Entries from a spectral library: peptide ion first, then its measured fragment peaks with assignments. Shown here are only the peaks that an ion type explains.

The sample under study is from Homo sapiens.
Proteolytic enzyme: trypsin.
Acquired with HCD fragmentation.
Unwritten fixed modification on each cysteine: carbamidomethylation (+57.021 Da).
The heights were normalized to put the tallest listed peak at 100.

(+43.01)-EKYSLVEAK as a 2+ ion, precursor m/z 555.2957
129.102,100 = y(1)-H2O | 84.082,34 = immonium K-NH3 | 218.150,25 = y(2) | 86.097,23 = immonium L/I | 147.113,19 = y(1) | 809.441,18 = y(7) | 646.377,17 = y(6) | 329.182,12 = y(3)-H2O
130.086,12 = y(1)-NH3 | 136.076,10 = immonium Y | 102.055,10 = immonium E | 347.193,9 = y(3) | 446.260,8 = y(4) | 185.165,8 = internal-LV-CO | 201.123,6 = y(2)-NH3 | 84.045,6 = immonium E-H2O
213.160,5 = internal-LV | 145.061,5 = a(1) | 200.139,4 = y(2)-H2O | 559.345,4 = y(5) | 173.056,4 = b(1) | 300.192,4 = internal-SLV | 229.118,3 = internal-VE | 469.272,3 = y(8)++
301.151,3 = b(2)
P(correct): 0.99

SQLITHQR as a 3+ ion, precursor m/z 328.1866
541.285,100 = y(4) | 110.072,39 = immonium H | 271.146,39 = y(4)++ | 199.181,34 = internal-LI-CO | 440.235,28 = y(3) | 439.746,28 = y(7)-NH3++ | 303.178,25 = y(2) | 216.098,23 = b(2)
220.622,23 = y(3)++ | 384.230,20 = y(6)++ | 654.370,19 = y(5) | 175.119,16 = y(1) | 239.114,10 = internal-TH | 439.254,8 = y(7)-H2O++ | 227.176,7 = internal-LI | 375.223,5 = y(6)-H2O++
199.072,5 = b(2)-NH3 | 524.258,4 = y(4)-NH3 | 286.151,4 = y(2)-NH3
P(correct): 0.99

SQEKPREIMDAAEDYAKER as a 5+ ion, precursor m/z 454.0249
491.239,100 = y(8)++ | 607.799,94 = b(10)++ | 446.715,74 = y(7)-H2O++ | 484.765,65 = b(8)++ | 503.297,63 = y(4) | 455.719,62 = y(7)++ | 216.099,56 = b(2) | 781.387,52 = y(6)
136.077,51 = immonium Y | 391.199,43 = y(6)++ | 666.362,41 = y(5) | 432.259,38 = y(3) | 333.684,34 = y(5)++ | 526.758,33 = y(9)++ | 104.054,32 = immonium M | 742.358,28 = internal-PREIMD
584.272,27 = y(10)++ | 175.120,24 = y(1) | 428.222,23 = b(7)++ | 102.056,22 = immonium E | 173.093,21 = internal-AE-CO | 304.163,20 = y(2) | 201.088,20 = internal-AE | 910.432,19 = y(7)
159.077,19 = internal-DA-CO | 187.072,18 = internal-DA | 316.116,17 = internal-AED | 643.315,15 = b(11)++ | 345.142,15 = b(3)
P(correct): 0.99